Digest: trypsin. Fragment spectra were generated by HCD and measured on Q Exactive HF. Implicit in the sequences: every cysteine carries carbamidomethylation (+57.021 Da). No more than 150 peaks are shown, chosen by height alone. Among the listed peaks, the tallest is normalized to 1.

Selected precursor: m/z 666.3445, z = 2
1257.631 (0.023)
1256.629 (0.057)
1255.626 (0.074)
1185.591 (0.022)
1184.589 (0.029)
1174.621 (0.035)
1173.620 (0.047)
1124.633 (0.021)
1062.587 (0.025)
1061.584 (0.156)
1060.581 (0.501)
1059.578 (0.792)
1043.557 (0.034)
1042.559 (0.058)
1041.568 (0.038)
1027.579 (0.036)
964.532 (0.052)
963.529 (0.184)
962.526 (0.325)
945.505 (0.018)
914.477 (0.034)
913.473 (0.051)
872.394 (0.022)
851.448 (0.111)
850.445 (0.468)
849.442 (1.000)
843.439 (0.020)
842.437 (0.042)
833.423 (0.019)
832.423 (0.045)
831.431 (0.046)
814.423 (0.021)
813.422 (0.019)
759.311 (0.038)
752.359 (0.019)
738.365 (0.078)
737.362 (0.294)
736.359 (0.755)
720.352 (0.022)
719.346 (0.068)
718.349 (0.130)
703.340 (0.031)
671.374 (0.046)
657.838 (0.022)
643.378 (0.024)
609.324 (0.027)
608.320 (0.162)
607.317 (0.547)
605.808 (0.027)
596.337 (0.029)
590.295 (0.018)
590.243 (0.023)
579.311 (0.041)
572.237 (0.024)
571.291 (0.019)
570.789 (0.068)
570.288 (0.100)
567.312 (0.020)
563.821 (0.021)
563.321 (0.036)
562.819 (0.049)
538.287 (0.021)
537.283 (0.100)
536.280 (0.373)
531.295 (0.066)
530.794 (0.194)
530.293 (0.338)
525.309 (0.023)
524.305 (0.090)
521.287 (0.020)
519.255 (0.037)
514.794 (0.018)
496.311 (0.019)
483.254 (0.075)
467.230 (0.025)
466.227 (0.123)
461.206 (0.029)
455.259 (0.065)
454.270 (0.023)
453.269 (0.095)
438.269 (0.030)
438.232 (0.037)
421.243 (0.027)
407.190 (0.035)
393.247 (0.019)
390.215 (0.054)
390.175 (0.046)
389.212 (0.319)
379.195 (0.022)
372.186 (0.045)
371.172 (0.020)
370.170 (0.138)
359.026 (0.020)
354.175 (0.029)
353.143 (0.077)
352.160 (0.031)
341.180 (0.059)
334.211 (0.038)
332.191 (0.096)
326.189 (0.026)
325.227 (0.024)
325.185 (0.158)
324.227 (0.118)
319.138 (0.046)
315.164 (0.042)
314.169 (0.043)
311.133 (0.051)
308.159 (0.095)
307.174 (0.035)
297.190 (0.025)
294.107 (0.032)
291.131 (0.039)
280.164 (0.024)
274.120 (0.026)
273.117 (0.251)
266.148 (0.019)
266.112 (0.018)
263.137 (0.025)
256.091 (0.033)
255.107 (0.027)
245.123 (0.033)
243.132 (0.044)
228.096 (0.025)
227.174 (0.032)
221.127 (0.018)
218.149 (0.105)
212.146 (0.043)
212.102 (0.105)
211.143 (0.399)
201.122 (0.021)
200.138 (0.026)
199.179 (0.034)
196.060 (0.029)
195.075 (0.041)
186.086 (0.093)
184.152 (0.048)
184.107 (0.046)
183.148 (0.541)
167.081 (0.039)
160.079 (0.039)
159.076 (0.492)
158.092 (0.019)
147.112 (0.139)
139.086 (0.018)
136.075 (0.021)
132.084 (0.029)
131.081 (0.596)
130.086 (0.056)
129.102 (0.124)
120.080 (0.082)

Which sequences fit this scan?
* SANPLLEAFGNAK - 99%

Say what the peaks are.
y1 at 147.11; y2 at 218.15; y3 at 332.19; y4 at 389.21; y5 at 536.28; y6 at 607.32; y7 at 736.36; y8 at 849.44; y9 at 962.53; y10 at 1059.58; y10²⁺ at 530.29; y11 at 1173.62; b2 at 159.08; b3 at 273.12; b4 at 370.17; b5 at 483.25; b6 at 596.34; y1-H2O at 129.10; y1-NH3 at 130.09; y2-H2O at 200.14; y2-NH3 at 201.12; y3-NH3 at 315.16; y4-NH3 at 372.19; y5-NH3 at 519.26; y6-NH3 at 590.30; y7-H2O at 718.35; y8-H2O at 831.43; y8-NH3 at 832.42; y9-NH3 at 945.51; y10-H2O at 1041.57; y10-NH3 at 1042.56; y10-H2O²⁺ at 521.29; b3-H2O at 255.11; b3-NH3 at 256.09; b4-H2O at 352.16; b4-NH3 at 353.14; b5-NH3 at 466.23; b6-NH3 at 579.31; a2 at 131.08; a3 at 245.12; a5 at 455.26; precursor-NH3²⁺ at 657.84; int(AN-CO) at 158.09; int(PL-CO) at 183.15; int(NP-CO) at 184.11; int(AN) at 186.09; int(LL-CO) at 199.18; int(PL) at 211.14; int(NP) at 212.10; int(LL) at 227.17; int(LE) at 243.13; int(LEA) at 314.17; int(FGN) at 319.14; int(PLL) at 324.23; int(NPL) at 325.19; int(AFGN) at 390.18; int(NPLL) at 438.27; int(PLLE) at 453.27; int(PLLEA) at 524.31; int(PLLEAF) at 671.37; imm F at 120.08; a2 isotope at 132.08; b2 isotope at 160.08; int(PL-CO) isotope at 184.15; int(PL) isotope at 212.15; b3 isotope at 274.12; int(PLL) isotope at 325.23; int(NPL) isotope at 326.19; b4 isotope at 371.17; y4 isotope at 390.22; int(PLLE) isotope at 454.27; b5-NH3 isotope at 467.23; int(PLLEA) isotope at 525.31; y10²⁺ isotope at 530.79; y10²⁺ 2nd isotope at 531.30; y5 isotope at 537.28; y5 2nd isotope at 538.29; y6 isotope at 608.32; y6 2nd isotope at 609.32; y7-H2O isotope at 719.35; y7-H2O 2nd isotope at 720.35; y7 isotope at 737.36; y7 2nd isotope at 738.37; y8-NH3 isotope at 833.42; y8 isotope at 850.45; y8 2nd isotope at 851.45; y9 isotope at 963.53; y9 2nd isotope at 964.53; y10-NH3 isotope at 1043.56; y10 isotope at 1060.58; y10 2nd isotope at 1061.58; y10 3rd isotope at 1062.59; y11 isotope at 1174.62